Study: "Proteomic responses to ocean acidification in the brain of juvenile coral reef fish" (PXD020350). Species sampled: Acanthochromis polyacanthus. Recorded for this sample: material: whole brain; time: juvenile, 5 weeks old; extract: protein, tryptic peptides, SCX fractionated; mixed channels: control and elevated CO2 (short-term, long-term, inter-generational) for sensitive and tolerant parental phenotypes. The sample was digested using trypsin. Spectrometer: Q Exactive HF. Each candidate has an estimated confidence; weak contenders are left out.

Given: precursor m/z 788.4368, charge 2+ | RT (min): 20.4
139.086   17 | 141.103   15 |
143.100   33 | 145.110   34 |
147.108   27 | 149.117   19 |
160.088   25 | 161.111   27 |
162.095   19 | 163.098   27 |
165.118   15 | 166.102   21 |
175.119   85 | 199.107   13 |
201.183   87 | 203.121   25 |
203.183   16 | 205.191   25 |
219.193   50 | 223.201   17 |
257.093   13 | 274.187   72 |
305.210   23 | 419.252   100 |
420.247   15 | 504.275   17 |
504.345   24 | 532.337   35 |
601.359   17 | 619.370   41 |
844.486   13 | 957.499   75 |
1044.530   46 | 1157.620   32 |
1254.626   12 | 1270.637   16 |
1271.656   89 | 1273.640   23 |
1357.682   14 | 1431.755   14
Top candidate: [iTRAQ8plex]-NLSPGAVETEVR
Estimated confidence: very high
PTMs: an iTRAQ 8-plex tag on the N-terminus
Calculated monoisotopic mass: 1574.8571 Da
Precursor error: +1.2 ppm
Explained intensity: 45%
Protein match: Coatomer subunit alpha (A0A3Q1EP41)
Protein positions: 171-182
Organism: Acanthochromis polyacanthus
Precursor neutral mass: 1574.859 Da
Residues whose order the peaks leave open: P4-A6, V7-E8, T9-E10
Ions assigned:
ion	m/z
y1 +R	175.119
y2 +V	274.187
y4 +TE	504.275
y9	957.499
y10 +S	1044.530
y11 +L	1157.620
b1 +[iTRAQ8plex]-N	419.252
b2 +L	532.337
b3 +S	619.370
b6 +PGA	844.486
b3-H2O	601.359
a2	504.345
whole tag	305.210